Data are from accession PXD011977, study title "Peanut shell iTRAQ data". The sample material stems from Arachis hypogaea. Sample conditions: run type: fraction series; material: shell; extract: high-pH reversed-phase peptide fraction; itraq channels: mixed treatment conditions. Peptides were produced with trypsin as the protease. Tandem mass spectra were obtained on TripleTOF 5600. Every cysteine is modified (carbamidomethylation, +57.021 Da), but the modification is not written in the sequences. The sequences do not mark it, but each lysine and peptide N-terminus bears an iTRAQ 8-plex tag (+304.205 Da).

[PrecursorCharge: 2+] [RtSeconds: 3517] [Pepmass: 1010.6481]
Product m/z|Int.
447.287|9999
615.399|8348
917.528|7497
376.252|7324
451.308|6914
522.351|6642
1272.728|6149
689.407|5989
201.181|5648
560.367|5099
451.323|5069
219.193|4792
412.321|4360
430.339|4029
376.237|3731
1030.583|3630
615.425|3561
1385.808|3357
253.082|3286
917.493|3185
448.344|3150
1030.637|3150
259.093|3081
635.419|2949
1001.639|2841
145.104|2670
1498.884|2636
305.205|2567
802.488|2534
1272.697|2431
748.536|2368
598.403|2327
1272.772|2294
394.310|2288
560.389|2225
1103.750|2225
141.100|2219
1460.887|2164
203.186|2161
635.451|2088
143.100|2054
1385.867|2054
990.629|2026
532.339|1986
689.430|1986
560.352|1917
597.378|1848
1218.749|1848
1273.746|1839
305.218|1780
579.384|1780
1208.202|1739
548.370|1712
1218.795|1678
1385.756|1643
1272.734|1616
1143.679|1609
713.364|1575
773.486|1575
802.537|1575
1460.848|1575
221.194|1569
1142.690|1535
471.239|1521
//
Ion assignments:
  376.252 b1
  447.287 b2
  451.323 y1
  522.351 y2
  560.367 b3
  635.451 y3
  689.407 b4
  748.536 y4
  802.488 b5
  917.528 b6
  1001.639 precursor-H2O++
  1103.750 y7
  1143.679 b8
  1218.749 y8
  1272.734 b9
  1273.746 b9 13C
  1385.808 b10
  1460.887 y10
  1498.884 b11
Candidates, best first:
* AAIELDLLEIIAK: 99%
Calculated monoisotopic mass: 2019.2441 Da
Precursor error: +18.6 ppm
Observed mass: 2019.282 Da
Residues the ladder does not order: none